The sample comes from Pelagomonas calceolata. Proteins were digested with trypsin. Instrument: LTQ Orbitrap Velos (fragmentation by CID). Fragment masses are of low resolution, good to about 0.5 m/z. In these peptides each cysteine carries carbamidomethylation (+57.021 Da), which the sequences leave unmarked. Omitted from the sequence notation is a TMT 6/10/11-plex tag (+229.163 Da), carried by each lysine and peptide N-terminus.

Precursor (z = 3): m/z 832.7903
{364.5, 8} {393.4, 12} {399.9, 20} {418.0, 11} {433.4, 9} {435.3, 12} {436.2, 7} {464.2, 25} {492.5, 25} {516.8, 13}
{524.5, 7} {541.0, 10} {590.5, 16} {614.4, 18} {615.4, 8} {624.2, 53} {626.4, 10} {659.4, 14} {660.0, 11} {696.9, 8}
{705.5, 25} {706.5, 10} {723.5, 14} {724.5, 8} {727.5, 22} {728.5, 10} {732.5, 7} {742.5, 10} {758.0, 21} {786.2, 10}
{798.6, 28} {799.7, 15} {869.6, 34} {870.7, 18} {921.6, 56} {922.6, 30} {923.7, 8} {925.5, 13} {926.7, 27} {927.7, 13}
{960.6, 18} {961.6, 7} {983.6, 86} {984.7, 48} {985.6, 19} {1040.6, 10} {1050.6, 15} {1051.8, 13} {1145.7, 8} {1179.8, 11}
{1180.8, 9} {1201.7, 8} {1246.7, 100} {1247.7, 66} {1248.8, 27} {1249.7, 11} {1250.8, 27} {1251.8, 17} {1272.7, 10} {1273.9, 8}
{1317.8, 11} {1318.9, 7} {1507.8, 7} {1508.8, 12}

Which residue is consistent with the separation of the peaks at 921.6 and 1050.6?
The match is glutamate (E): gap 129.0, residue mass 129.0.

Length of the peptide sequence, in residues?
It contains 23 residues.

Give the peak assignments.
y5 (626.4) | y6 +P (723.5) | y8 +PT (921.6) | y9 +E (1050.6) | y11 +PV (1246.7) | y11(2+) (624.2) | y12 +A (1317.8) | y12(2+) (659.4) | y15(2+) +GPV (786.2) | y15(3+) (524.5) | b4 (614.4) | b5 +L (727.5) | b5(2+) (364.5) | b6 +A (798.6) | b7 +A (869.6) | b8 +G (926.7) | b9 +G (983.6) | b10(2+) +P (541.0) | b11 +V (1179.8) | b11(2+) (590.5) | b12 +A (1250.8) | y6-18 (705.5) | b4 iso1 (615.4) | y6 iso1 (724.5) | b5 iso1 (728.5) | b6 iso1 (799.7) | b7 iso1 (870.7) | y8 iso1 (922.6) | b8 iso1 (927.7) | b9 iso1 (984.7) | y9 iso1 (1051.8) | b11 iso1 (1180.8) | y11 iso1 (1247.7) | b12 iso1 (1251.8) | y12 iso1 (1318.9)

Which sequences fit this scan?
EAALLAAGGPVAPVEPTPAHGWR
Match confidence: very strong, 99%
Other contenders: n/a